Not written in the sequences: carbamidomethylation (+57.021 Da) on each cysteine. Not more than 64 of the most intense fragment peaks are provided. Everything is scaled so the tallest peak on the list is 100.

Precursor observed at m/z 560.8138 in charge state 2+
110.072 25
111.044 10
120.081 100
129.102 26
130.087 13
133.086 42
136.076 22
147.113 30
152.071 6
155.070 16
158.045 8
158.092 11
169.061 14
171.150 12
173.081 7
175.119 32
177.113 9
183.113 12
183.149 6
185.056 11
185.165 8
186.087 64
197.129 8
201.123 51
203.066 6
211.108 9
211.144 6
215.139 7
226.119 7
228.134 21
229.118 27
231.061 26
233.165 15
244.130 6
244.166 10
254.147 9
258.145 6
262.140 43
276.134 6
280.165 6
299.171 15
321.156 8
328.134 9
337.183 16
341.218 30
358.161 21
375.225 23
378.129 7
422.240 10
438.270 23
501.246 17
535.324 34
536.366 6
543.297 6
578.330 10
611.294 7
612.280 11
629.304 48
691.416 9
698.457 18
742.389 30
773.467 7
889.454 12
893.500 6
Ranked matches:
* LNAMLGVFQK (prob. 99%)
Calculated monoisotopic mass: 1119.6111 Da
Mass error: +1.8 ppm
Intensity explained: 23%
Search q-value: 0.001
Neutral mass: 1119.613 Da
Identified fragments: 147.113 is y1; 422.240 is y3; 578.330 is y5; 691.416 is y6; 893.500 is y8; 228.134 is b2; 299.171 is b3; 543.297 is b5; 129.102 is y1-H2O; 130.087 is y1-NH3; 258.145 is y2-NH3; 211.108 is b2-NH3; 120.081 is imm(F)

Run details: Organisms in this study: Spodoptera frugiperda and Trichoplusia ni. Experimental condition: strain: Sf21; material: cells; extract: tryptic peptides, high pH reversed-phase prefractionated; method: MaxQuant Andromeda peak list, HCD FTMS. The peptides come from proteins digested with trypsin. Fragment m/z values are singly charged equivalents where a charge could be assigned, and as recorded otherwise.